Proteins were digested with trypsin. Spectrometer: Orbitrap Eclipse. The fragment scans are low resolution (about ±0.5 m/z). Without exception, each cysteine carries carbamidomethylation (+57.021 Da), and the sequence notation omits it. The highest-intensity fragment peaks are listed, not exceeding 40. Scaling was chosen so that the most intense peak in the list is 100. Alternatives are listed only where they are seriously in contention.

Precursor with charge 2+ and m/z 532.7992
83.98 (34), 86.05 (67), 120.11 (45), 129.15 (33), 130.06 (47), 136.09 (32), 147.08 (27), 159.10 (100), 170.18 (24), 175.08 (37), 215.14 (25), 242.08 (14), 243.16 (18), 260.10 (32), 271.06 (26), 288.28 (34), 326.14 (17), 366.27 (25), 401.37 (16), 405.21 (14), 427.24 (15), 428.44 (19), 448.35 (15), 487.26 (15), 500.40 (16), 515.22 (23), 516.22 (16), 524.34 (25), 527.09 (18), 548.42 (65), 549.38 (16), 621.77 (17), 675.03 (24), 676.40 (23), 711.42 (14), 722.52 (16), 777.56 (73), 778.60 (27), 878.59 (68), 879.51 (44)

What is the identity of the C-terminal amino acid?
Arginine (R).

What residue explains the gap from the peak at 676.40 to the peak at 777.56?
The residue matching the gap of 101.16 is threonine (T), residue mass 101.05.

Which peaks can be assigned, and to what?
y1 +R at 175.08 | y3 +LI at 401.37 | y4 +F at 548.42 | y5 +Q at 676.40 | y6 +T at 777.56 | y7 +T at 878.59 | b4-NH3 at 500.40 | a2 at 260.10 | y2 or b2 at 288.28 | Imm-L/I at 86.05 | Imm-F at 120.11 | y4 M+1 at 549.38 | y6 M+1 at 778.60 | y7 M+1 at 879.51

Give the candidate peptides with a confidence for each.
1) WTTQFLIR - 99%

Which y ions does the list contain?
y1, y3, y4, y5, y6 and y7.

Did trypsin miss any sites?
Missed sites: 0.

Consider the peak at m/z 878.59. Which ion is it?
The identity of the m/z 878.59 peak is y7: the last 7 residues (TTQFLIR), charge 1+.